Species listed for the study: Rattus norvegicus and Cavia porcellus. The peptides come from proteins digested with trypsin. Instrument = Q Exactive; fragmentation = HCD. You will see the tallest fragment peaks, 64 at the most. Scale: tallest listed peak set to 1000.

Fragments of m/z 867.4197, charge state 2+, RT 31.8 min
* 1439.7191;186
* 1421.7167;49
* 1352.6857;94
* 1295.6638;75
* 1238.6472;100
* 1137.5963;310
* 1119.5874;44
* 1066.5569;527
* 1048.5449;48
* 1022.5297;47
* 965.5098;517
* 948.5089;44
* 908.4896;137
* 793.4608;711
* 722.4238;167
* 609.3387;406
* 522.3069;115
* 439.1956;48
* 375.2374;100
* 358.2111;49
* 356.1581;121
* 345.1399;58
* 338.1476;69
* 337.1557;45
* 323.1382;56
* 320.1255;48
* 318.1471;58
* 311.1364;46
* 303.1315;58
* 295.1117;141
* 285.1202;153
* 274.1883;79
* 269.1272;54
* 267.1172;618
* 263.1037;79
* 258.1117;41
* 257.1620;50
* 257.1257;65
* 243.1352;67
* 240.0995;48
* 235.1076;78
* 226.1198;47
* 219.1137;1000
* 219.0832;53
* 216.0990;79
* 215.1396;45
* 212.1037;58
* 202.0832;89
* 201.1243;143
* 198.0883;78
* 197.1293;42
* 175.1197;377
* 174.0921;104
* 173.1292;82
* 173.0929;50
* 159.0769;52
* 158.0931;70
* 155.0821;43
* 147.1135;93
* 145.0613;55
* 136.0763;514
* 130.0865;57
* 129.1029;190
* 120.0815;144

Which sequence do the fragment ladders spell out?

Precursor at m/z 867.4197 and 2+, hence neutral mass 1732.825 Da.

With water plus a proton (19.018) as the starting point, the y ladder from the C-terminus reads:
y1 175.1197: +156.1019 = R
y2 274.1883: +99.0686 = V
y3 375.2374: +101.0491 = T
y4 522.3069: +147.0695 = F
y5 609.3387: +87.0318 = S
y6 722.4238: +113.0851 = L/I
y7 793.4608: +71.0370 = A
y8 908.4896: +115.0288 = D
y9 965.5098: +57.0202 = G
y10 1066.5569: +101.0471 = T
y11 1137.5963: +71.0394 = A
y12 1238.6472: +101.0509 = T
y13 1295.6638: +57.0166 = G
y14 1352.6857: +57.0219 = G
y15 1439.7191: +87.0334 = S
MH+ exceeds the last y ion by 294.11, corresponding to a gap that may be F + M(+15.99), or M + Y (this step gives no order)

Result: [gap 294.11]SGGTATGDALSFTVR, incomplete where a mass is shown. Each L may be isoleucine.

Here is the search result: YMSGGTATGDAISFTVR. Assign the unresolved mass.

294.11 = YM (calculated 294.104)
Peptide mass: 1732.809 Da (calculated).

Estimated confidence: firm
Annotated peaks:
175.1197 → y1
274.1883 → y2
375.2374 → y3
522.3069 → y4
609.3387 → y5
722.4238 → y6
793.4608 → y7
908.4896 → y8
965.5098 → y9
1066.5569 → y10
1137.5963 → y11
1238.6472 → y12
1295.6638 → y13
1352.6857 → y14
1439.7191 → y15
295.1117 → b2
158.0931 → y1-NH3
257.1620 → y2-NH3
358.2111 → y3-NH3
1048.5449 → y10-H2O
1119.5874 → y11-H2O
1421.7167 → y15-H2O
267.1172 → a2
145.0613 → internal-SG
155.0821 → internal-TA-H2O
159.0769 → internal-GT
173.0929 → internal-TA
173.1292 → internal-IS-CO
198.0883 → internal-GGT-H2O
201.1243 → internal-IS
202.0832 → internal-SGG
216.0990 → internal-GGT
219.0832 → internal-MS
235.1076 → internal-SF
303.1315 → internal-SGGT
345.1399 → internal-ATGD
120.0815 → imm(F)
136.0763 → imm(Y)